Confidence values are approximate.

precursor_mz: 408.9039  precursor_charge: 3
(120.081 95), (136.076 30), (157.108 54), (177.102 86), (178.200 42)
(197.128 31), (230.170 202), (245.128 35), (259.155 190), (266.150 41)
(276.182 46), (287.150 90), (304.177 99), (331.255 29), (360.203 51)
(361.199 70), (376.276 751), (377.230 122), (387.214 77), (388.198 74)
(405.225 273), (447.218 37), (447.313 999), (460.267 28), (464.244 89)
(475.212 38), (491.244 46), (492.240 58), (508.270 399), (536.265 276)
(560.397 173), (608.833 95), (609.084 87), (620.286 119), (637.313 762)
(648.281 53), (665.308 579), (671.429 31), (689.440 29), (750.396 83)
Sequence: RFTMELAK[TMT6plex]
Probability correct: 99%
Modifications: a TMT 6/10/11-plex tag on K8
Elemental formula: C52[13C]4H94N13[15N]O14S
Precursor mass error: -0.0 ppm
Share of listed intensity explained: 79%
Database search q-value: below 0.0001
From protein: Glutamate dehydrogenase 1, mitochondrial (Glud1, P26443)
Residues the ladder does not order: R1-F2
Annotation: immonium F 120.081, tag ion 230.170, a2 276.182, b2-17 287.150, b2 304.177, y1 376.276, a3 377.230, b3-18 387.214, b3-17 388.198, b3 405.225, y2 447.313, a4 508.270, b4 536.265, y3 560.397, a5 637.313, b5-17 648.281, b5 665.308, y4-18 671.429, y4 689.440

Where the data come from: Taxonomy: Mus musculus. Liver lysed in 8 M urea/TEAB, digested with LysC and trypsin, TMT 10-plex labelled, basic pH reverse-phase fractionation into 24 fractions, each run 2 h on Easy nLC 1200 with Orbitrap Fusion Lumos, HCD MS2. The sample: run type: fraction series; material: liver; genotype: Hlcs floxed; time: 24 h fasted; tmt mix: eGFP-injected control and iCre-injected Hlcs liver knockout; fraction: 13. Digestion was done with trypsin. Setup: Orbitrap Fusion Lumos, HCD.